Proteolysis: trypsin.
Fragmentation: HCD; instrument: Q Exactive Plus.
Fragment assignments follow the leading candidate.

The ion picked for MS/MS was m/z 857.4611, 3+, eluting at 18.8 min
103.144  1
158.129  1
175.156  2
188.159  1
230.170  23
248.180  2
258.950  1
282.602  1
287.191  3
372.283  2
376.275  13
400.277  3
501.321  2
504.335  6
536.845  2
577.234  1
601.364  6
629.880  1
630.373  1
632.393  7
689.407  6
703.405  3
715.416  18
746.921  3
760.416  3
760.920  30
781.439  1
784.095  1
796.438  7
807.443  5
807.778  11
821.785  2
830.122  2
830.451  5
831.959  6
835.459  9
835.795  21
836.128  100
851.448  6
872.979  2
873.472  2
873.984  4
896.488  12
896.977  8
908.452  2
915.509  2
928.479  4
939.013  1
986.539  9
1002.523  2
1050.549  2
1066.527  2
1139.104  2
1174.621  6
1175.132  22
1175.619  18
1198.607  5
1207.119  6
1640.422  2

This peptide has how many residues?
Residues: 17.

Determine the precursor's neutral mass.
2569.361 Da, obtained as 3 × (m/z − 1.00728).

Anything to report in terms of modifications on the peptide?
Yes. The peptide carries the following: a TMT 6/10/11-plex tag on the N-terminus, a TMT 6/10/11-plex tag on K6, oxidation on M13 and a TMT 6/10/11-plex tag on K17.

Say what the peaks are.
y1 = 376.275 | y2 = 504.335 | y3 = 632.393 | y7 = 1050.549 | y12(2+) = 928.479 | b1 = 287.191 | b2 = 400.277 | b3 = 501.321 | b5 = 715.416 | b6(2+) = 536.845 | b7(2+) = 601.364 | b8(2+) = 629.880 | b9(2+) = 703.405 | b10(2+) = 760.920 | b11(2+) = 796.438 | b12(2+) = 831.959 | y6-CH4SO = 915.509 | y12-CH4SO(2+) = 896.488 | b13-NH3(2+) = 896.977 | a2 = 372.283 | prec-CH4SO(3+) = 836.128 | prec-H2O(3+) = 851.448 | cleaved tag = 230.170

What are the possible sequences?
(tmt)-GITVDK(tmt)EGFDAAM(ox)EQQK(tmt)
P(correct): 99%

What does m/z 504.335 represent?
The peak at m/z 504.335 is assigned to y2, which represents the last 2 residues (QK), charge 1+.

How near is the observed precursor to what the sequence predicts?
The computed m/z is 857.4628; the error is therefore -2.0 ppm.